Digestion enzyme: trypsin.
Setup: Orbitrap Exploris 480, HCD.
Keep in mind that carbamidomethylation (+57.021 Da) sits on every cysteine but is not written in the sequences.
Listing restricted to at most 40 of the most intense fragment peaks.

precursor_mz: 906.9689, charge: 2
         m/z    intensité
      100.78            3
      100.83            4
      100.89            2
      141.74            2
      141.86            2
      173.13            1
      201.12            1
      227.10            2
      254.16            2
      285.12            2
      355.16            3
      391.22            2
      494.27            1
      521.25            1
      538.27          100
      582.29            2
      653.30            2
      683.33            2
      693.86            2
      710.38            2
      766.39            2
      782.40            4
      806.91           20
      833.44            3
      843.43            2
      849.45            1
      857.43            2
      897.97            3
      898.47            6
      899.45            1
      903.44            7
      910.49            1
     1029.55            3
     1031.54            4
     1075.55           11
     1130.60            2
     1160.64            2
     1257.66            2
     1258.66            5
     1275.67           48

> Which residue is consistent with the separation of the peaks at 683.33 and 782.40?
gap=99.07; residue=valine (V); residue mass=99.07

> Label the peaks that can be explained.
173.13 a2, 201.12 b2, 227.10 int PE, 254.16 int PR, 285.12 y2, 355.16 int PEQ, 391.22 int PRH, 494.27 int KHID, 521.25 y4-NH3, 538.27 y4, 582.29 int PEQGAV, 653.30 y5, 683.33 b7, 693.86 y12++, 766.39 y6, 782.40 b8, 806.91 y14++, 833.44 b15++, 857.43 y15++, 897.97 prec-H2O++, 898.47 prec-H2O++ M+1, 903.44 y7, 910.49 b9, 1029.55 b10-H2O, 1031.54 y8, 1130.60 y9, 1160.64 b11, 1257.66 b12-H2O, 1258.66 y11, 1275.67 b12

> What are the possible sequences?
VTPEQGAVKHIDPRHE
Conf.: firm

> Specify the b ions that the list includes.
b2, b7, b8, b9, b11, b12 and b15.

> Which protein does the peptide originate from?
NIF system FeS cluster assembly NifU N-terminal domain-containing protein (HMPREF2531_00986, A0A139LRU6, Bacteroides intestinalis), residues 218 to 233; the same sequence is also encoded elsewhere (other genes: 1).

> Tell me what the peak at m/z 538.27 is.
Identity of m/z 538.27: y4 - the last 4 residues (PRHE), charge 1+.